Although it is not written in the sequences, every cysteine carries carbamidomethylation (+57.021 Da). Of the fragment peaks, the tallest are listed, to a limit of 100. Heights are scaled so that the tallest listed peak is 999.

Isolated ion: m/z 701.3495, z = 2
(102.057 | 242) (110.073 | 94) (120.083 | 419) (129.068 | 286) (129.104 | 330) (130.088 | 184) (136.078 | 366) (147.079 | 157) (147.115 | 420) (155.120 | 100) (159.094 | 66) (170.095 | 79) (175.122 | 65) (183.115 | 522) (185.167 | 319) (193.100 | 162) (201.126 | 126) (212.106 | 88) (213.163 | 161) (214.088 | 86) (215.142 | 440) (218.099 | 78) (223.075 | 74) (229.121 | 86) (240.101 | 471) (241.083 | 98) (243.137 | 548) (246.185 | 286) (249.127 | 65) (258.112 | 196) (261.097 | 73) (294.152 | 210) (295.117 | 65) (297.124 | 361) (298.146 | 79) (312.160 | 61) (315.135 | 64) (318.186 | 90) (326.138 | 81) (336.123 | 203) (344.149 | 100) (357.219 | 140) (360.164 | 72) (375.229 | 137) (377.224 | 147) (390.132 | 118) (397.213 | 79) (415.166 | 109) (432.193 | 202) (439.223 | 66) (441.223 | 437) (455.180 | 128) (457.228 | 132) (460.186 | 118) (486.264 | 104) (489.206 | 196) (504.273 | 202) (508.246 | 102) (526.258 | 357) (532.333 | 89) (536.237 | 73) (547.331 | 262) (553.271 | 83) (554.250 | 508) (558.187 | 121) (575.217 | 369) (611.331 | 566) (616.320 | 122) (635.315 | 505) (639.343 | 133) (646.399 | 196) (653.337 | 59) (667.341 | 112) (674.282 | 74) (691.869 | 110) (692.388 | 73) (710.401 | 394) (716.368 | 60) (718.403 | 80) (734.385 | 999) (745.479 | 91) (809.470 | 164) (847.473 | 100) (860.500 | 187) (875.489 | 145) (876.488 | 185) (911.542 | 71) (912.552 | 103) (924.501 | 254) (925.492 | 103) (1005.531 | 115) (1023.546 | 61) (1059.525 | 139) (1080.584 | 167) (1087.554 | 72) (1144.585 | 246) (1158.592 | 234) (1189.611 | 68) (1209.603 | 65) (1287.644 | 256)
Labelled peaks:
a1 102.057
imm. F 120.083
y1-H2O 129.104
y1-NH3 130.088
imm. Y 136.078
y1 147.115
b2-H2O 240.101
b2-NH3 241.083
b2 258.112
y2 294.152
b3-H2O 297.124
b3 315.135
int GIF 318.186
int GYD 336.123
y3-CH4SO 377.224
y3 441.223
b4-H2O 460.186
y5-CH4SO 547.331
b5-H2O 575.217
y5 611.331
y6-CH4SO 646.399
b6-H2O 674.282
y6 710.401
y7 809.470
y8-CH4SO 860.500
y8 924.501
y10-CH4SO 1080.584
y9 1087.554
y10 1144.585
Best hit: EQGYDVVGIFM(ox)K, probability 0.99
PTMs: oxidation on M11; Neutral mass: 1400.684 Da

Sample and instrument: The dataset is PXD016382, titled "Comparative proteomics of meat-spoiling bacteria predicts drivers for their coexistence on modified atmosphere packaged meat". Sample details: material: bacterial cells; medium: meat simulation medium; time: exponential growth phase. The digestion used trypsin. Instrument: Q Exactive HF-X (fragmentation by HCD).